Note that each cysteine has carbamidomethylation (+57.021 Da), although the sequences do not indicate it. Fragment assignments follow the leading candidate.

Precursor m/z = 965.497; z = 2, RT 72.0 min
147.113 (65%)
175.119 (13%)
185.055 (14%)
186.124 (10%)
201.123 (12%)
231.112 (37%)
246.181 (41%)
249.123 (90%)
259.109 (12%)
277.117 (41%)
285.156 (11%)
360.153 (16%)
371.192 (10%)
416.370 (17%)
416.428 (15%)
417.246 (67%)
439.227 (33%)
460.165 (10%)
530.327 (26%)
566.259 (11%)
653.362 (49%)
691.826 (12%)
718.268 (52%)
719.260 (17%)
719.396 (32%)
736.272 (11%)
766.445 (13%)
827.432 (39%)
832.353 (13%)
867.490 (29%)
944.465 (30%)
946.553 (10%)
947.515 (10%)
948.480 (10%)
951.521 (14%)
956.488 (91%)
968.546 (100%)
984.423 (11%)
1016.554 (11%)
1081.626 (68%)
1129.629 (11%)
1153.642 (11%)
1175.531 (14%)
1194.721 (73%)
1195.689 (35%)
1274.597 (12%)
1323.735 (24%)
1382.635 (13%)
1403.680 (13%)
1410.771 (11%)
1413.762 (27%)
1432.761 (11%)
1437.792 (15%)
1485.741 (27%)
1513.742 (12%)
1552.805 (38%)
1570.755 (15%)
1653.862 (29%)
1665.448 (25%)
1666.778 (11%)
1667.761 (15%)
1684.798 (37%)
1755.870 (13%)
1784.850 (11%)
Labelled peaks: no ion series assigned
Assignment: no reliable match

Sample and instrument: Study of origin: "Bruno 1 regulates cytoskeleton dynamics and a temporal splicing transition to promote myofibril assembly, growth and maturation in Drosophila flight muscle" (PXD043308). Organism of origin: Drosophila melanogaster. The sample: material: flight muscle. The protease used was trypsin. Measured on Q Exactive HF (HCD).